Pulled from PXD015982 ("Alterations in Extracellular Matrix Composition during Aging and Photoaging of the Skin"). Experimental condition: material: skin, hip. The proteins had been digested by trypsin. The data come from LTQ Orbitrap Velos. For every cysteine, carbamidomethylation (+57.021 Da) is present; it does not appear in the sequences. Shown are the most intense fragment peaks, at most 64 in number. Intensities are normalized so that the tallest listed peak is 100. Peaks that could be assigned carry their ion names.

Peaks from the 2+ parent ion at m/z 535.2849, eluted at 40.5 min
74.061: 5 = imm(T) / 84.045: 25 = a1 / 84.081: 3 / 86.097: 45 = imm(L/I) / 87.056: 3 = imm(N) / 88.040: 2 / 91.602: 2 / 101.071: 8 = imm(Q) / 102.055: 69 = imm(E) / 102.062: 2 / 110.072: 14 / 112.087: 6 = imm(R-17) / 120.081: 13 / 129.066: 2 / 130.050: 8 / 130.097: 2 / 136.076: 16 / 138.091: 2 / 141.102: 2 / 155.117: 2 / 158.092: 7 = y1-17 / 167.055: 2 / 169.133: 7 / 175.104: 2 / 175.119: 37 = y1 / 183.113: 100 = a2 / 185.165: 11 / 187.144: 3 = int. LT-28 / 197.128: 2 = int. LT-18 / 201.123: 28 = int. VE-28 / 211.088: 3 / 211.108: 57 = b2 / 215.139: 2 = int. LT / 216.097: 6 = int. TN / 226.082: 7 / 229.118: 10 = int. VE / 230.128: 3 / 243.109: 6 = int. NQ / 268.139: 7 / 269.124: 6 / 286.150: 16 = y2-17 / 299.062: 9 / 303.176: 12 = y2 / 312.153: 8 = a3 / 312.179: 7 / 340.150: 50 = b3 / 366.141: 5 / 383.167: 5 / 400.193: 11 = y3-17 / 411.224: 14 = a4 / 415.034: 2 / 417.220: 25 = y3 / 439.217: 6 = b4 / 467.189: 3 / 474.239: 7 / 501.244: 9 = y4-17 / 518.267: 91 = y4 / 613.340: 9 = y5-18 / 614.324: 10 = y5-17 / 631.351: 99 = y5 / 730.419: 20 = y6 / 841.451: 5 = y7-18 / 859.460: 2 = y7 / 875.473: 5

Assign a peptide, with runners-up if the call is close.
1) [Gln->pyro-Glu]-QVEVLTNQR (high, 99%)

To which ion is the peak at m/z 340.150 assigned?
m/z 340.150 is identified as b3, representing the first 3 residues (QVE), charge 1+.